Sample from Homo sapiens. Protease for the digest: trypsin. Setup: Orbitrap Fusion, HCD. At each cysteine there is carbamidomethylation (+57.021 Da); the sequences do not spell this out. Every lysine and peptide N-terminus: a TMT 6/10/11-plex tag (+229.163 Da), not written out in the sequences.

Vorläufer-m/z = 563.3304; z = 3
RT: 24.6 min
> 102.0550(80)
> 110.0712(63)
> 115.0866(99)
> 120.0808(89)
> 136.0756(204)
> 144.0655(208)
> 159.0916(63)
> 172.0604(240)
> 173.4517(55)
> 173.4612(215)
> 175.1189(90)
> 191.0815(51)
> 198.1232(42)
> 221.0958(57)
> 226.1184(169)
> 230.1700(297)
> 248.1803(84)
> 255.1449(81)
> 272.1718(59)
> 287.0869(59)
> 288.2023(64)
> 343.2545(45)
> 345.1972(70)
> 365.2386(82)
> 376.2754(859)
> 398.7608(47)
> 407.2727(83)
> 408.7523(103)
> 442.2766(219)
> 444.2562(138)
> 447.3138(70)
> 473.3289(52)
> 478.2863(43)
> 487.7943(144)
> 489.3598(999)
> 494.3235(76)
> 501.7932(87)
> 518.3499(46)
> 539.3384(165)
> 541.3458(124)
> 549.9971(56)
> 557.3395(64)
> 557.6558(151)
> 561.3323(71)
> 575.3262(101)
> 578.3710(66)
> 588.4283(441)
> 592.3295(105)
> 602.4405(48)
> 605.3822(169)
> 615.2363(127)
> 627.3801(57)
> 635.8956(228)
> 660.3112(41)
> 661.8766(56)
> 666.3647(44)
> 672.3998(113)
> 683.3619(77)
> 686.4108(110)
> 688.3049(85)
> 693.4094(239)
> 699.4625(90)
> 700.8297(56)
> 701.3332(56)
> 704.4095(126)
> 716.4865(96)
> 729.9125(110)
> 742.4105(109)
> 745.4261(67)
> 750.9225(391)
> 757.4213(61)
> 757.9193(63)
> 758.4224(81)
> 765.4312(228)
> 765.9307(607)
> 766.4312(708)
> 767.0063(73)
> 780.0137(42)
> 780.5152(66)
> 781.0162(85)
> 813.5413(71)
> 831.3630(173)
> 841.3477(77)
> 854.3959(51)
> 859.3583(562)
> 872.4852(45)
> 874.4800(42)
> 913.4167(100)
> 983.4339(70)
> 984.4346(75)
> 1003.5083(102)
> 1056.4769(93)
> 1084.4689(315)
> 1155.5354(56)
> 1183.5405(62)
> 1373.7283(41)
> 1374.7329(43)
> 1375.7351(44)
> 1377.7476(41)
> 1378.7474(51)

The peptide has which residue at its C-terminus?
Lysine [K].

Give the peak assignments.
  376.2754 y1 +K
  539.3384 y2 +Y
  686.4108 y3 +F
  872.4852 y4 +W
  672.3998 y6^2 +KN
  345.1972 b1 +D
  408.7523 b3^2 +KN
  501.7932 b4^2 +W
  575.3262 b5^2 +F
  557.6558 precursor-NH3^3
  120.0808 imm. F
  136.0756 imm. Y
  159.0916 imm. W
  230.1700 intact tag

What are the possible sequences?
DKNWFYK, 95%
Further peaks fit a co-eluting peptide: TFNM(+15.99)DEYVGLPR/3 at m/z 562.95, with y1 175.1189, y2 272.1718, y4 442.2766, b2 478.2863, y5 541.3458, b3 592.3295, y6 704.4095, b5 854.3959, b6 983.4339